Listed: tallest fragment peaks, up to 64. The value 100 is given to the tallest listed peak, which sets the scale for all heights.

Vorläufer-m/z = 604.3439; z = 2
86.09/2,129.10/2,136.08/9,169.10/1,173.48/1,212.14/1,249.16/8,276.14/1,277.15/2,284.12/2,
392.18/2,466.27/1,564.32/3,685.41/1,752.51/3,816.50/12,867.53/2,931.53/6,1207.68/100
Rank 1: YIDPAIM[Oxidation]KKL, low / LYDAGVKRKGT, very low
Measured neutral mass: 1206.673 Da
Annotation, assuming the first: 86.09 imm(L/I), 136.08 imm(Y), 249.16 a2, 277.15 b2, 284.12 int. DPA, 392.18 b3, 466.27 y8^2+, 685.41 int. PAIM[Oxidation]KK, 752.51 y7-64, 816.50 y7, 867.53 y8-64, 931.53 y8, 1207.68 precursor

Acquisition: The sample under study is from Homo sapiens. The peptides were analyzed without enzymatic digestion. The measurements were made on Orbitrap Fusion.